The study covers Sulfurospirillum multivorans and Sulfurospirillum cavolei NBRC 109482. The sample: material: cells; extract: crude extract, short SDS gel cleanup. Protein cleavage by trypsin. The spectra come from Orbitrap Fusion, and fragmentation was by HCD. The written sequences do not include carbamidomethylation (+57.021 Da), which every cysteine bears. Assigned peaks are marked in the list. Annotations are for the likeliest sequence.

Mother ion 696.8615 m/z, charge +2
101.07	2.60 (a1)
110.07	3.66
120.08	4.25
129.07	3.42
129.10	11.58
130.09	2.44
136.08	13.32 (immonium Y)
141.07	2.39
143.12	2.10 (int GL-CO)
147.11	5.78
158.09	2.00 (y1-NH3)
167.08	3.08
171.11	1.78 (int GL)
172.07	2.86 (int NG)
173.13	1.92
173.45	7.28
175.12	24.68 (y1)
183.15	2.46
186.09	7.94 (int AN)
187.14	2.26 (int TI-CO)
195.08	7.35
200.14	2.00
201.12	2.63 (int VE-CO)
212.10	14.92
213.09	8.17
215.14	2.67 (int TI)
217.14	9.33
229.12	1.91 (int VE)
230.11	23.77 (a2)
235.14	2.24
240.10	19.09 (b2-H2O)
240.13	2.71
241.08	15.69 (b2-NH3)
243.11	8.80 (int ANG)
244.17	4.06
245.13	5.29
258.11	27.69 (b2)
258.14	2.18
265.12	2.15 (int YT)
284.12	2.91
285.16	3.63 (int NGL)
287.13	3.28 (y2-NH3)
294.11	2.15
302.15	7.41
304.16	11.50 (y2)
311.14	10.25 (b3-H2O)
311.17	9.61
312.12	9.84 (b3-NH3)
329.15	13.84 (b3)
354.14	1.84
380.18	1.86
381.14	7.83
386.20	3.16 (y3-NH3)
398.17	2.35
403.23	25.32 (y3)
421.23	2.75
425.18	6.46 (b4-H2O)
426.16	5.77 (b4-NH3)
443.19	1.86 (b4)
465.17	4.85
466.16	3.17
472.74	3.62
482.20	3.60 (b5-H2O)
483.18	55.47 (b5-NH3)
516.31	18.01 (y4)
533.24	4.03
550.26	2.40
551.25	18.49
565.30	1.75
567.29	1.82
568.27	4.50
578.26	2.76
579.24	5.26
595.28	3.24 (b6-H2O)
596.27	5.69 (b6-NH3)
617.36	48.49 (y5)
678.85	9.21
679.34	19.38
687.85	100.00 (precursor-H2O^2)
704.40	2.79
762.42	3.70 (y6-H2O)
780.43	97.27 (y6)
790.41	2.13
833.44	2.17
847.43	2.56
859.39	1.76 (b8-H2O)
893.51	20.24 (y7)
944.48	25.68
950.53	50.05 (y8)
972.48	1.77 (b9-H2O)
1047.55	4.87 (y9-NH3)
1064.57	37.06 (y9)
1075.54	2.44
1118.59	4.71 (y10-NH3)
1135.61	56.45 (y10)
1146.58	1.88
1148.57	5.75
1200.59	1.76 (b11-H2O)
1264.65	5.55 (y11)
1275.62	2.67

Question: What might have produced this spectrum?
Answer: {"QEANGLYTIVER": "99%"}

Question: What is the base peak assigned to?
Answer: Ion precursor-H2O^2 is the peak at m/z 687.85: the whole peptide after loss of water.

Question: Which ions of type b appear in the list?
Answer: b2, b3 and b4.